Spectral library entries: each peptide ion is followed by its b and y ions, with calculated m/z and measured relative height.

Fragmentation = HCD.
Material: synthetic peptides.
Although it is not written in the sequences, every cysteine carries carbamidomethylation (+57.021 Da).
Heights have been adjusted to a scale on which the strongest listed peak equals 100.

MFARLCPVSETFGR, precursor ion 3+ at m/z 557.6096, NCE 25
232.140	3	y2
279.116	8	b2
348.669	3	y6^2
379.209	9	y3
390.188	20	b6^2
438.715	17	b7^2
446.730	18	y8^2
480.257	21	y4
488.249	11	b8^2
506.254	2	b4
526.745	2	y9^2
531.765	5	b9^2
609.299	17	y5
619.338	4	b5
661.338	3	y11^2
696.331	100	y6
696.856	47	y12^2
770.390	42	y13^2
779.369	39	b6
795.400	6	y7
892.452	14	y8
975.490	7	b8
1062.522	1	b9

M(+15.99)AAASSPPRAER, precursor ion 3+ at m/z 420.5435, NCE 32
175.119	22	y1
219.080	20	b2
290.117	8	b3
314.680	2	y5^2
363.206	25	y6^2
375.199	17	y3
406.722	25	y7^2
450.238	44	y8^2
485.757	80	y9^2
521.275	100	y10^2
556.794	42	y11^2
628.353	2	y5
725.405	4	y6
885.425	2	b9

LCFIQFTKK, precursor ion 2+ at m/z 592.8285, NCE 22
147.113	11	y1
274.122	63	b2
275.208	5	y2
376.255	5	y3
421.190	19	b3
456.271	5	y7^2
523.324	9	y4
534.274	6	b4
536.286	47	y8^2
651.382	20	y5
662.333	4	b5
764.466	24	y6
809.401	4	b6
910.449	5	b7
911.535	100	y7
1038.544	4	b8
1071.566	6	y8

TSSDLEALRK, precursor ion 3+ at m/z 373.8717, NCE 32
147.113	6	y1
189.087	17	b2
208.653	1	y3^2
244.171	8	y4^2
303.214	14	y2
308.692	3	y5^2
365.235	20	y6^2
391.146	7	b4
416.298	29	y3
422.748	11	y7^2
466.264	14	y8^2
487.335	100	y4
509.780	8	y9^2
616.378	95	y5
729.462	34	y6
844.489	19	y7
931.521	2	y8

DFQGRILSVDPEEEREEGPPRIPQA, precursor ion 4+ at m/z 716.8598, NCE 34
218.114	1	y2
263.103	12	b2
302.646	3	b5^2
315.166	13	y3
359.188	1	b6^2
389.732	2	y7^2
391.161	3	b3
415.730	1	b7^2
428.250	2	y4
459.246	2	b8^2
578.620	17	y15^3
604.284	15	b5
625.336	5	y11^2
681.404	4	y6
689.857	10	y12^2
717.368	28	b6
754.379	15	y13^2
778.457	3	y7
818.900	13	y14^2
825.426	12	y22^3
830.452	9	b7
835.478	8	y8
867.426	100	y15^2
868.112	14	y23^3
917.484	10	b8
924.940	13	y16^2
974.474	3	y17^2
1016.552	4	b9
1017.990	7	y18^2
1131.579	10	b10

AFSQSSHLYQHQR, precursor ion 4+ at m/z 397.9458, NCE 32
175.119	25	y1
219.113	14	b2
220.622	12	y3^2
284.651	1	y4^2
303.178	29	y2
327.839	4	y7^3
356.849	2	y8^3
366.183	9	y5^2
385.860	3	y9^3
422.725	12	y6^2
428.546	2	y10^3
434.203	5	b4
440.236	47	y3
491.254	50	y7^2
534.770	19	y8^2
568.295	49	y4
578.286	60	y9^2
642.316	4	y10^2
685.832	20	y11^2
731.358	100	y5
844.442	65	y6
981.501	8	y7
1068.533	5	y8
1155.565	5	y9